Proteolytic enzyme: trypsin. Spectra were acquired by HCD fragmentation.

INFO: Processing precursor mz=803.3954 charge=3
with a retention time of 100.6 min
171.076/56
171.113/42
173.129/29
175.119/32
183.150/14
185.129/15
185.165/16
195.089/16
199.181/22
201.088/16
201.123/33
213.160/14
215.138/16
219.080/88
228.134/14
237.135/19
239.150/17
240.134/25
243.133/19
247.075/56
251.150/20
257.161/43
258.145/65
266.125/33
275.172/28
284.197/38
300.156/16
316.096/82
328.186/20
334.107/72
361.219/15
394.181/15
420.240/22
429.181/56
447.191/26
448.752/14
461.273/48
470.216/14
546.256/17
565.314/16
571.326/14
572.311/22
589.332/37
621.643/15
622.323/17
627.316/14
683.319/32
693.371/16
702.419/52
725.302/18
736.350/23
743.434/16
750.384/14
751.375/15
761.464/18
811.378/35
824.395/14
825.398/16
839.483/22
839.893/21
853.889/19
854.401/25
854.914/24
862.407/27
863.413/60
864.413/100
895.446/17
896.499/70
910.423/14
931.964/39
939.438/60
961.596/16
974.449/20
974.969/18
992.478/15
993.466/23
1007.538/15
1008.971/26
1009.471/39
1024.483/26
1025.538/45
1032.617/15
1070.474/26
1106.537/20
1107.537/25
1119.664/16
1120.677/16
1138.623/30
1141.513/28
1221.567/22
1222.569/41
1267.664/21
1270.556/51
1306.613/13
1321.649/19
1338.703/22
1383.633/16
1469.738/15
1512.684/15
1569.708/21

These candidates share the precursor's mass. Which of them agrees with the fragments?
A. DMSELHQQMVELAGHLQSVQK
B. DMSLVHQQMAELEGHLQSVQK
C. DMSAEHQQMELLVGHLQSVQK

B
Matching the b and y ions to the spectrum gives 15 for A, 29 for B and 15 for C.

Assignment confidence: 99%
Identified fragments: 173.129: SL-CO internal; 185.165: LV-CO internal; 195.089: GH internal; 201.088: AE internal; 201.123: SL internal; 213.160: LV internal; 215.138: EL-CO internal; 219.080: a2; 228.134: VQ internal; 237.135: VH internal; 243.133: EL internal; 247.075: b2; 251.150: HL internal; 257.161: y2-H2O; 258.145: y2-NH3; 266.125: HQ internal; 275.172: y2; 300.156: LEG internal; 316.096: b3-H2O; 334.107: b3; 394.181: HQQ internal; 420.240: y7^2+; 429.181: b4-H2O; 447.191: b4; 448.752: y8^2+; 461.273: y4; 546.256: b5; 571.326: y5-H2O; 589.332: y5; 683.319: b6; 702.419: y6; 811.378: b7; 853.889: b15^2+; 854.914: y15-NH3^2+; 896.499: y8; 910.423: b16^2+; 931.964: y16^2+; 939.438: b8; 974.449: b17^2+; 1008.971: b18-H2O^2+; 1009.471: b18-H2O^2+ M+1; 1025.538: y9; 1070.474: b9; 1138.623: y10; 1141.513: b10; 1267.664: y11; 1270.556: b11; 1338.703: y12; 1383.633: b12; 1469.738: y13; 1512.684: b13; 1569.708: b14